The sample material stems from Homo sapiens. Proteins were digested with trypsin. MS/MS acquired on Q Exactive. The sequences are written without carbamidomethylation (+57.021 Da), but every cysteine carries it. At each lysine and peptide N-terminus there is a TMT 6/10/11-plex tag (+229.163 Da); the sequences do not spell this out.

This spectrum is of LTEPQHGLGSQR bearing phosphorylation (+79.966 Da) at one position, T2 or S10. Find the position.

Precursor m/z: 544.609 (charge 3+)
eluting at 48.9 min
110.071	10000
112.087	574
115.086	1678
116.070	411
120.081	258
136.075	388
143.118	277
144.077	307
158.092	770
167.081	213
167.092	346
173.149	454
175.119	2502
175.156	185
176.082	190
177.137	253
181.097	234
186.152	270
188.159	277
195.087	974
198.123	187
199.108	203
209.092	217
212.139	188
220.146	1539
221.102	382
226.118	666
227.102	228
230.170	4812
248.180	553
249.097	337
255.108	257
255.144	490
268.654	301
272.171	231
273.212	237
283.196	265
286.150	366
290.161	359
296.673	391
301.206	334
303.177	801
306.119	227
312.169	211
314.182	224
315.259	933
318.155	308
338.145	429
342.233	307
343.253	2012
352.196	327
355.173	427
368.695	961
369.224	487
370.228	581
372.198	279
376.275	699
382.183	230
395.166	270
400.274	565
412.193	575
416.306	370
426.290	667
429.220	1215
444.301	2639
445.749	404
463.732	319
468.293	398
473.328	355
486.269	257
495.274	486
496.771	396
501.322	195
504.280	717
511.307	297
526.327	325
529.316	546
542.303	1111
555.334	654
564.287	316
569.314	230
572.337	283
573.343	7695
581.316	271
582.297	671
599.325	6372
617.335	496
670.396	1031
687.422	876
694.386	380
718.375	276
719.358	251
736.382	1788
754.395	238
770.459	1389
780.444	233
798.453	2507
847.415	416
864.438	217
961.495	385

Putting the modification on S10 matches b2 at 444.301, b3 at 573.343 and b5 at 798.453; putting it on T2 does not. It is on S10, making the peptide LTEPQHGLGS(+79.97)QR.

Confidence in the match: high
Peak annotations: 110.071 -> H immonium, 112.087 -> R-NH3 immonium, 158.092 -> y1-NH3, 167.092 -> int HG-CO, 175.119 -> y1, 195.087 -> int HG, 198.123 -> int PQ-CO, 199.108 -> int EP-CO, 209.092 -> int EP-H2O, 226.118 -> int PQ, 227.102 -> int EP, 230.170 -> intact tag, 286.150 -> y2-NH3, 303.177 -> y2, 315.259 -> a1, 343.253 -> b1, 368.695 -> y7-H3PO4²⁺, 372.198 -> y3-H3PO4, 416.306 -> a2, 426.290 -> b2-H2O, 429.220 -> y4-H3PO4, 444.301 -> b2, 496.771 -> b7²⁺, 542.303 -> y5-H3PO4, 555.334 -> b3-H2O, 573.343 -> b3, 599.325 -> y6-H3PO4, 670.396 -> b4, 736.382 -> y7-H3PO4, 770.459 -> a5, 780.444 -> b5-H2O, 798.453 -> b5, 864.438 -> y8-H3PO4, 961.495 -> y9-H3PO4